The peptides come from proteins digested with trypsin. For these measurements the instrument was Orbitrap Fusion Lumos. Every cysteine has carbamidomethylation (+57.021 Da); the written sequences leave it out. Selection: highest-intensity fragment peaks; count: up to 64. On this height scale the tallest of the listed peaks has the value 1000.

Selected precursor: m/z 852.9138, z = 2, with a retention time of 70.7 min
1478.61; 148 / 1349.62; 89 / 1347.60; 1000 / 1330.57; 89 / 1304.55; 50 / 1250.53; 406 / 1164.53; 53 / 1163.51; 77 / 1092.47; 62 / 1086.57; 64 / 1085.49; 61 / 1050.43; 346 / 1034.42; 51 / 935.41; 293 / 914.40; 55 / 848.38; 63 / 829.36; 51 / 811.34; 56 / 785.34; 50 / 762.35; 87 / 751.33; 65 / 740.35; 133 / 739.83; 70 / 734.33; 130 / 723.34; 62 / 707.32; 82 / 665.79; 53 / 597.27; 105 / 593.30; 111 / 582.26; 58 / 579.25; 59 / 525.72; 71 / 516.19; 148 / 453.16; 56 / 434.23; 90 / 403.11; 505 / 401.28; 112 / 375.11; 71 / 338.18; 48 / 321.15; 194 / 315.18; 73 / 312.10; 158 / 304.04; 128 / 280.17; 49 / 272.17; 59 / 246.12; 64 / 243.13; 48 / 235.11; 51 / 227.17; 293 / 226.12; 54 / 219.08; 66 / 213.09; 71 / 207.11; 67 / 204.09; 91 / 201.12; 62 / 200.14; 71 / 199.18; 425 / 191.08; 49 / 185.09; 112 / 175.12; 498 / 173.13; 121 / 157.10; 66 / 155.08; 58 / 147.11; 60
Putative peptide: IIMPSLDSNHYVCR
Match probability: 0.99
Other contenders: none close
Modified residues: only the fixed ones; Elemental formula: C73H117N21O22S2; Monoisotopic mass: 1703.8123 Da; Error: +0.4 ppm; Intensity explained: 53%; Cleavages seen: 10 of 13; Source protein: FAD-binding PCMH-type domain-containing protein (g.35130, A0A1B6GZG4); Location: 433-446; Observed mass: 1703.813 Da; Residues whose order the peaks leave open: Y11-C13
Assignments: 157.10 -> int PS-CO; 173.13 -> int SL-CO; 175.12 -> y1; 185.09 -> int PS; 199.18 -> a2; 201.12 -> int SL; 227.17 -> b2; 525.72 -> y8++; 582.26 -> y9++; 597.27 -> y4; 665.79 -> y11-NH3++; 734.33 -> y5; 739.83 -> y12++; 848.38 -> y6; 935.41 -> y7; 1050.43 -> y8; 1163.51 -> y9; 1250.53 -> y10; 1330.57 -> y11-NH3; 1347.60 -> y11